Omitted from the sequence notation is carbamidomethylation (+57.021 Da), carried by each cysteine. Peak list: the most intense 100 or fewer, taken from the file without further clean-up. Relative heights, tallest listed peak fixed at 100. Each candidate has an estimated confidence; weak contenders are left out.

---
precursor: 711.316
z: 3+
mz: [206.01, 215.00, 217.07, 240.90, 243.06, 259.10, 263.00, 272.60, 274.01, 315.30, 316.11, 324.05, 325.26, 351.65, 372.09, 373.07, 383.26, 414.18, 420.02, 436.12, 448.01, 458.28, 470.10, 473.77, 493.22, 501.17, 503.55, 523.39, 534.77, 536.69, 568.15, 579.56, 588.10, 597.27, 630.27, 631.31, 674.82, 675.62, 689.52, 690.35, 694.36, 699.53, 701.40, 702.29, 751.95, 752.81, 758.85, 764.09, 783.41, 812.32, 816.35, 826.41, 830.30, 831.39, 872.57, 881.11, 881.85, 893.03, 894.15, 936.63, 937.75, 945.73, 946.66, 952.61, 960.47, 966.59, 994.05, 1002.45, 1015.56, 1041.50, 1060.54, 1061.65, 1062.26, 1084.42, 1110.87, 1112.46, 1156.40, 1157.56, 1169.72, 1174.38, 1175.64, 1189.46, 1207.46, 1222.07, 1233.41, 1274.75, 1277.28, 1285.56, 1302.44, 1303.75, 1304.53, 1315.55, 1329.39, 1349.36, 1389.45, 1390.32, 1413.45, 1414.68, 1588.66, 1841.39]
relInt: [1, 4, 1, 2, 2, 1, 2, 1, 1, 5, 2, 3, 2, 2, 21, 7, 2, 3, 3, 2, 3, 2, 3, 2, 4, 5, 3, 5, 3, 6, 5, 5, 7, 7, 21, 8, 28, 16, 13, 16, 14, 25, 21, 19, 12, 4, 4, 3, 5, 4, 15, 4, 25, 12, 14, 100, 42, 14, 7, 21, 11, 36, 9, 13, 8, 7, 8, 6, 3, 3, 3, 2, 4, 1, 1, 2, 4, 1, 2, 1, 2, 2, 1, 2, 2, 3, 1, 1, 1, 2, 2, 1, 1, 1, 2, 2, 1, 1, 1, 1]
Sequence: [Acetyl]-AEEPVKSECTEEAEEGPAK [80%]
Precursor neutral mass: 2130.926 Da
Ions assigned: 215.00: a2 | 243.06: b2 | 315.30: y3 | 372.09: b3 or y4 | 501.17: y5 | 536.69: b9++ | 568.15: b5 | 630.27: y6 | 631.31: y6 M+1 | 701.40: y7 | 751.95: b13++ | 783.41: b7 | 812.32: y8-H2O | 816.35: b14++ | 830.30: y8 | 831.39: y8 M+1 | 872.57: y16-NH3++ or b15-NH3++ | 881.11: y16++ or b15++ | 936.63: y17-H2O++ | 945.73: y17++ | 1060.54: y10 | 1061.65: y10 M+1 | 1156.40: b10-NH3 | 1157.56: b10-NH3 M+1

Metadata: The sample comes from Homo sapiens. Experimental condition: strain: MCF-7; material: cells; extract: immunoprecipitate, in-gel trypsin digest. Proteolytic enzyme: trypsin. MS2 resolution: low (0.5 m/z tolerance).